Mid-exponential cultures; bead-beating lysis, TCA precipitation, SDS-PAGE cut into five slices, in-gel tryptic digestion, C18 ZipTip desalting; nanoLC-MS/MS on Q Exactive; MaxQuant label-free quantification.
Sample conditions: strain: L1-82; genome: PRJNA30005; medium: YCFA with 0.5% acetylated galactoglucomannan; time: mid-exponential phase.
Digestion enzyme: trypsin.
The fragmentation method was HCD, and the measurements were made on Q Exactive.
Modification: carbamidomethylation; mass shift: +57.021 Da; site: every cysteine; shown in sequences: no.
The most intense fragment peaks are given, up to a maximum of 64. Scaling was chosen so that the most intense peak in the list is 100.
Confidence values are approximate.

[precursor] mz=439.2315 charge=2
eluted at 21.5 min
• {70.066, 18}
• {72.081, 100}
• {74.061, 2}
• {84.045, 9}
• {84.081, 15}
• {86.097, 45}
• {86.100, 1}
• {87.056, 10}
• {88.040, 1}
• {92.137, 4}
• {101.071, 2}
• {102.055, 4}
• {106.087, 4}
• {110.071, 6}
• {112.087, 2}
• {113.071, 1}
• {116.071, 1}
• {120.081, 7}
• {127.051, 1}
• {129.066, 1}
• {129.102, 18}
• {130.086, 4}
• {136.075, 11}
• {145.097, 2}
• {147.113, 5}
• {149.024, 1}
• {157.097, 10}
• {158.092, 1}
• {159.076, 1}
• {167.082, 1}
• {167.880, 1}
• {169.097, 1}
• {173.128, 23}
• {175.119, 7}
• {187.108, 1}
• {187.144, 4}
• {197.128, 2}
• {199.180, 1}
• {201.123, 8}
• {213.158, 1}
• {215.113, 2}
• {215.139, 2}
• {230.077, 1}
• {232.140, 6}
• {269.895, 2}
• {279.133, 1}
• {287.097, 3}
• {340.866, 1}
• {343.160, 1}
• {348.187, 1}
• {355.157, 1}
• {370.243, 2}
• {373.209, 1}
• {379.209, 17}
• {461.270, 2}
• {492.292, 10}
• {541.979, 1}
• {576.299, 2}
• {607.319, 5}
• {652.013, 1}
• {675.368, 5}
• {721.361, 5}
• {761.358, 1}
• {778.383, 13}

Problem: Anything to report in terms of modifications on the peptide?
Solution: Negative.

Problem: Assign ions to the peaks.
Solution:
175.12 y1+ +R
232.14 y2+ +G
379.21 y3+ +F
492.29 y4+ +I
607.32 y5+ +D
721.36 y6+ +N
778.38 y7+ +G
157.10 b2+ +VG
158.09 y1-NH3+
215.11 y2-NH3+
761.36 y7-NH3+
129.10 a2+
230.08 ND internal
287.10 GND internal
343.16 NDI internal
72.08 imm(V)
86.10 imm(L/I)
87.06 imm(N)
88.04 imm(D)
112.09 imm(R-NH3)
120.08 imm(F)

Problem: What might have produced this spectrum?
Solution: VGNDIFGR
Match probability: 99%
Also possible: none in contention

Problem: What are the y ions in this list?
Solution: y1, y2, y3, y4, y5, y6 and y7.

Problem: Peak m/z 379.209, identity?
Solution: Assignment for m/z 379.209: y3+, i.e. the last 3 residues (FGR), charge 1+.

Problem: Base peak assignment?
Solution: Assignment for m/z 72.081: imm(V), i.e. the immonium ion of valine.

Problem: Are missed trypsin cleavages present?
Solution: The peptide contains none.